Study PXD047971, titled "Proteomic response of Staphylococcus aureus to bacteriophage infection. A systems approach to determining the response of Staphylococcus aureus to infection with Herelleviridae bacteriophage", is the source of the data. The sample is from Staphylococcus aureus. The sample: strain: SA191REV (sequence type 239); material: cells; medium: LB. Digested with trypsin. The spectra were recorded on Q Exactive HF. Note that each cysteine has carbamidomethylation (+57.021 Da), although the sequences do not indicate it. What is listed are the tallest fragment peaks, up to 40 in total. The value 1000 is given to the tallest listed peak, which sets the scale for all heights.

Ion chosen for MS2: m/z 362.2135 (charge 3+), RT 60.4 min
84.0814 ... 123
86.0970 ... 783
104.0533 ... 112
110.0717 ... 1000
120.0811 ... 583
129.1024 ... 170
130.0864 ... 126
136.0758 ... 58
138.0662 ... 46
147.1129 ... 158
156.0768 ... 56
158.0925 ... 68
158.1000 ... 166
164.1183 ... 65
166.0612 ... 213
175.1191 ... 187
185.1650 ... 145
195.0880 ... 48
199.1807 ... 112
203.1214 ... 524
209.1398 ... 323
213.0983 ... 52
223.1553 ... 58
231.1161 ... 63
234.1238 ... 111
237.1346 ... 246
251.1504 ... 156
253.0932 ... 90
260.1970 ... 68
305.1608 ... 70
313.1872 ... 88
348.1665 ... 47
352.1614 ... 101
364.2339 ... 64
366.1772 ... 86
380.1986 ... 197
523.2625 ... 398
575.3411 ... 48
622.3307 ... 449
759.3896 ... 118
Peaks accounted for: 86.0970: imm(L/I), 110.0717: imm(H), 120.0811: imm(F), 158.0925: y1-NH3, 175.1191: y1, 185.1650: a2, 209.1398: internal-HV-CO, 223.1553: internal-IH-CO, 237.1346: internal-HV, 251.1504: internal-IH, 305.1608: y2-NH3, 364.2339: internal-LIH, 380.1986: y6 2+, 523.2625: y4, 622.3307: y5, 759.3896: y6
Top hit: VLIHVSNFR
How sure: confident
Modifications: none
Calculated mass: 1083.6189 Da
Precursor mass error: -0.2 ppm
Backbone bonds with an ion: 4 of 8
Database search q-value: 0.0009
Observed mass: 1083.619 Da
Order not shown by the fragments: V1-I3, S6-F8